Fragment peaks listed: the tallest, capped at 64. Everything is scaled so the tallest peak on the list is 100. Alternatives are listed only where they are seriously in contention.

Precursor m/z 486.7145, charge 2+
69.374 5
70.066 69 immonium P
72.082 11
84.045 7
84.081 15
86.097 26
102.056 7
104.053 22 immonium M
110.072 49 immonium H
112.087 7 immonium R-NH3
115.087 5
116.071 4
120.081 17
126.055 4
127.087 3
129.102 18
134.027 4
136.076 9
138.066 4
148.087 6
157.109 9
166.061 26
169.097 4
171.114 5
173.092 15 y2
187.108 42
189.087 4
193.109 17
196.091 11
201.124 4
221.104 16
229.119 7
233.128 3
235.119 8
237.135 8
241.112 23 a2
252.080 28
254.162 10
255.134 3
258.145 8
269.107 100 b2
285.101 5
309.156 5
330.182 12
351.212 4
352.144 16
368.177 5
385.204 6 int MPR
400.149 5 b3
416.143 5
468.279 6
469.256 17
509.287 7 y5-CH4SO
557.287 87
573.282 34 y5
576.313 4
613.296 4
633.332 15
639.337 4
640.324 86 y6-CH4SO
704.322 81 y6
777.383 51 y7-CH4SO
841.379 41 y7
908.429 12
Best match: MHMPRM[Oxidation]PG
Certainty: medium, 80%
Alternative assignments: MHM[Oxidation]PRMPG - very low, 15%
Too few site-determining ions to place the modification firmly.
Source protein: Enamelin (ENAM, Q9NRM1) | Residues: 42-49

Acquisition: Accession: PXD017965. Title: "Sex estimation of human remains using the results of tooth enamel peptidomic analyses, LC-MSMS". Species sampled: Homo sapiens. Sample details: material: tooth enamel (archaeological remains). Enzyme field: none; sample not digested. Instrument of acquisition: Q Exactive.